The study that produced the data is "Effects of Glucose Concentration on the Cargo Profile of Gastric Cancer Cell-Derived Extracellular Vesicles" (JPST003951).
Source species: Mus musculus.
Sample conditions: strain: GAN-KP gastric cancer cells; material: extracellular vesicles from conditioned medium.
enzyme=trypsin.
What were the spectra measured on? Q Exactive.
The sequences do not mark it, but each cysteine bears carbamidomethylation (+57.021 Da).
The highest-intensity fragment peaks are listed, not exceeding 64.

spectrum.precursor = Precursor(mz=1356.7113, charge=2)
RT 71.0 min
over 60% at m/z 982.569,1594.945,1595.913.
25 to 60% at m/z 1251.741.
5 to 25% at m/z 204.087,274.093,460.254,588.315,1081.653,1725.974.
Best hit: LQCENVQDMPVFGIVPAIIQTPSR [0.90]
Mods: only the fixed ones | Elemental formula: C119H194N32O36S2 | Calculated monoisotopic mass: 2711.3775 Da | Error: +11.3 ppm | Intensity explained: 68% | Backbone bonds with an ion: 7 of 23 | Organism: Mus musculus | Neutral mass: 2711.408 Da | Order not shown by the fragments: L1-D8, P10-F12, G13-I14, P16-I19, T21-R24
Peaks accounted for:
460.254: y4
588.315: y5
982.569: y9
1081.653: y10
1251.741: y12
1594.945: y15
1725.974: y16